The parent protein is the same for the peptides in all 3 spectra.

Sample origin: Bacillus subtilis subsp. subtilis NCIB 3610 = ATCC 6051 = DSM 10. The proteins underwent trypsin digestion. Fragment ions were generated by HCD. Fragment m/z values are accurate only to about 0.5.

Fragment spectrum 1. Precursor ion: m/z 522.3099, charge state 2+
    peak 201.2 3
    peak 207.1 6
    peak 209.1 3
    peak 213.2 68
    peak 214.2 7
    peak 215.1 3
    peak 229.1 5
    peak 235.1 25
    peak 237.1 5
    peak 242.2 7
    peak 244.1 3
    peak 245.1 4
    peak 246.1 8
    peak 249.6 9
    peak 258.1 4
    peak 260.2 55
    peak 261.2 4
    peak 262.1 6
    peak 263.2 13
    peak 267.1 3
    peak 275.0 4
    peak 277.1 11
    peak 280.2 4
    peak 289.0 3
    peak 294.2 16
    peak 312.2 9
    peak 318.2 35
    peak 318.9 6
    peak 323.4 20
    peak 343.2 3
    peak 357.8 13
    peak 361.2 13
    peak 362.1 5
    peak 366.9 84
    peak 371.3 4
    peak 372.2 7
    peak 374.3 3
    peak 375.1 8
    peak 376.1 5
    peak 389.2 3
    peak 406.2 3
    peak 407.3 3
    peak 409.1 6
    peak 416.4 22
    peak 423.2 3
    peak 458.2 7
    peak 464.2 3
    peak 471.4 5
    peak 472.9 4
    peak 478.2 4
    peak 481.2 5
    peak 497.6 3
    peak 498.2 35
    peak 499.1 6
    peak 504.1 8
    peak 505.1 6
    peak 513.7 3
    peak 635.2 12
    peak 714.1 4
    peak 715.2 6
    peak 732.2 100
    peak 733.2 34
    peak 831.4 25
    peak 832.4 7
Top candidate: VIVPHHVSR
Reliability: high, 99%
Alternative assignments: -
Explained peaks:
213.2: b2+
244.1: y2-H2O+
245.1: y2-NH3+
249.6: y4++
262.1: y2+
294.2: b3-H2O+
312.2: b3+
318.2: y5++
343.2: y3-H2O+
357.8: y6-H2O++
361.2: y3+
366.9: y6++
416.4: y7++
481.2: y4-NH3+
498.2: y4+
499.1: y4+ isotope
635.2: y5+
732.2: y6+
733.2: y6+ isotope
831.4: y7+
832.4: y7+ isotope

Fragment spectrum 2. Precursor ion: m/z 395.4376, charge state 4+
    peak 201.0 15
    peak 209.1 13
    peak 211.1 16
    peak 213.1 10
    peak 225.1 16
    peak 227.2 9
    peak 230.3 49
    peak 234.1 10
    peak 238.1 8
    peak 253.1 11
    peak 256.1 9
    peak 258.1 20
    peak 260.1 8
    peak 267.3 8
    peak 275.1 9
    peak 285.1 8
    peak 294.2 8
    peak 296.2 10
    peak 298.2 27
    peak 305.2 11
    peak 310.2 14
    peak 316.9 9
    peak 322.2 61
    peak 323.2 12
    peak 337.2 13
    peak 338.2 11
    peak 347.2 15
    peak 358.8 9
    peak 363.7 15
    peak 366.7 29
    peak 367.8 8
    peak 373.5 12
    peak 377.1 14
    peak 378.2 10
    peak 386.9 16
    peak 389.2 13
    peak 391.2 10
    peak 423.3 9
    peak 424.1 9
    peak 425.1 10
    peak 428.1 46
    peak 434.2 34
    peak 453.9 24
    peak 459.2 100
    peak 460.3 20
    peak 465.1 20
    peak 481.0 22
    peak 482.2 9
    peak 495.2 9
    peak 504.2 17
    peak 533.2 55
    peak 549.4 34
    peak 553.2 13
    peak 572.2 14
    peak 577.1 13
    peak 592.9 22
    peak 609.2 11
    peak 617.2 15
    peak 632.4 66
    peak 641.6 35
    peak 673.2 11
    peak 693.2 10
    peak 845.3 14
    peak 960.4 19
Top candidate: PAEPSHDGDTIHFR
Reliability: high, 99%
Alternative assignments: -
Explained peaks:
230.3: y3++
298.2: b3+
305.2: y2-NH3+
310.2: b6++
322.2: y2+
377.1: b4-H2O+
391.2: p-H2O++++
423.3: y7++
428.1: y11+++
453.9: b9++
459.2: y3+
460.3: y3+ isotope
481.0: y8++
504.2: b10++
549.4: y9++
572.2: y4+
592.9: y10++
632.4: y11-H2O++
641.6: y11++
673.2: y5+
845.3: y7+
960.4: y8+

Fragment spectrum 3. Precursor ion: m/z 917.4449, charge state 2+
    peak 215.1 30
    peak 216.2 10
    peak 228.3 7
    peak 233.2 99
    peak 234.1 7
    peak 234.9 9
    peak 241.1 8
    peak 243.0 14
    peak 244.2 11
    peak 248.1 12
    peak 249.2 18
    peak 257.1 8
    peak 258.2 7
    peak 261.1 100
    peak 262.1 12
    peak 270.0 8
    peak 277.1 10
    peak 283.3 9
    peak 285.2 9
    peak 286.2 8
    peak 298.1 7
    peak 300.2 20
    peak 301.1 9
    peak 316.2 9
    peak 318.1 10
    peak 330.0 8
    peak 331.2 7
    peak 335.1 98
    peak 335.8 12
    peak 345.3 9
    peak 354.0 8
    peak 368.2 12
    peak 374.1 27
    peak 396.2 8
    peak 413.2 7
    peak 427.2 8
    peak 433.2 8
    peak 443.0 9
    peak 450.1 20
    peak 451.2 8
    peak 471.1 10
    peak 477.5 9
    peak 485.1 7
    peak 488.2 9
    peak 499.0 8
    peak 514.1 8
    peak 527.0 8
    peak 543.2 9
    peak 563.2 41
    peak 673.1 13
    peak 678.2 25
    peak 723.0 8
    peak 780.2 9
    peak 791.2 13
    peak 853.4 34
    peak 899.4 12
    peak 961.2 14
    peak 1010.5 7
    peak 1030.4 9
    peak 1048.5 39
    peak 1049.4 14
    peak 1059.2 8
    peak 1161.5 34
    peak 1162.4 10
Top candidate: PYINGQIEQIDIDC(+57.02)R
Reliability: high, 99%
Alternative assignments: -
Explained peaks:
233.2: a2+
243.0: b2-H2O+
261.1: b2+
318.1: y2-NH3+
335.1: y2+
374.1: b3+
433.2: y3-NH3+
450.1: y3+
451.2: y3+ isotope
471.1: b4-NH3+
488.2: b4+
563.2: y4+
673.1: b6+
678.2: y5+
791.2: y6+
1030.4: y8-H2O+
1048.5: y8+
1049.4: y8+ isotope
1161.5: y9+
1162.4: y9+ isotope

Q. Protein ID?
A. Dimodular nonribosomal peptide synthase (dhbF, P45745).